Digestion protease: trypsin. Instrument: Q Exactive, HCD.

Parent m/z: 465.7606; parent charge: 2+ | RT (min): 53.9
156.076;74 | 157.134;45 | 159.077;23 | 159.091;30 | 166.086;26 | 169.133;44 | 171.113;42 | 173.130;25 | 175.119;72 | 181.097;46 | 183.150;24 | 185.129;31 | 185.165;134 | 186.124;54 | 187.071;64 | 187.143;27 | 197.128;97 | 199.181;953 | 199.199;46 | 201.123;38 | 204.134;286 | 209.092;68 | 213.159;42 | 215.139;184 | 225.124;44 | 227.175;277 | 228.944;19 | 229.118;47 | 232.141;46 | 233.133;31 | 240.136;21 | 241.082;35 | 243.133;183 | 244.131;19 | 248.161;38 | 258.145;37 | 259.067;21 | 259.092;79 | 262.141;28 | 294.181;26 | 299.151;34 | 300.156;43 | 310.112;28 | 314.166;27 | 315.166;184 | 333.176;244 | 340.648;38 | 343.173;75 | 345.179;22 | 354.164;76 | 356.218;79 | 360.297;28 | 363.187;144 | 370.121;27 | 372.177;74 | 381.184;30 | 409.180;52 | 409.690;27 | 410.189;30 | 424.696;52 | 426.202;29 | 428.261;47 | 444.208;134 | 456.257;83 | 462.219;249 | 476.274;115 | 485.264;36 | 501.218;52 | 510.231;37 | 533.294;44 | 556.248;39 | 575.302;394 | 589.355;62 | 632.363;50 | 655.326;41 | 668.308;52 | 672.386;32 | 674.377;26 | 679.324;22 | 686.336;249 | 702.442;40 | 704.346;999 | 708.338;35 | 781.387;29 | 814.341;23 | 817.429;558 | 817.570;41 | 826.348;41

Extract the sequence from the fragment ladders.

Given a precursor m/z of 465.7606 and a charge of 2+, the neutral mass equals 929.507 Da.

The y ladder begins at 19.018 (water plus a proton) and is read from the C-terminus:
y2 204.134: +185.116 = maybe G + K; order not shown
y3 333.176: +129.042 = E
y4 462.219: +129.043 = E
y5 575.302: +113.083 = L/I
y6 704.346: +129.044 = E
y7 817.429: +113.083 = L/I
Step from the last y ion to MH+: 113.08 = L/I

Series: b; read from: N-terminus; start: a proton (1.007):
b2 227.175: +226.168 = tentatively L/I + L/I
b3 356.218: +129.043 = E

Together the steps give LLELEE<gap 185.116>, with each open stretch written as its mass. Any L could be I.

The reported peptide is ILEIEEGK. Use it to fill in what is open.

Gap 185.116 -> GK (185.116)
Calculated mass 929.507 Da; observed 929.507 Da.

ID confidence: 99%
Assigned peaks:
- 159.077: internal-EG-CO
- 186.124: y2-H2O
- 187.071: internal-EG
- 199.181: a2
- 204.134: y2
- 215.139: internal-LE-CO
- 225.124: internal-LE-H2O
- 227.175: b2
- 241.082: internal-EE-H2O
- 243.133: internal-LE
- 259.092: internal-EE
- 315.166: y3-H2O
- 333.176: y3
- 354.164: internal-EIE-H2O
- 356.218: b3
- 372.177: internal-EIE
- 444.208: y4-H2O
- 462.219: y4
- 501.218: internal-EIEE
- 575.302: y5
- 686.336: y6-H2O
- 704.346: y6
- 817.429: y7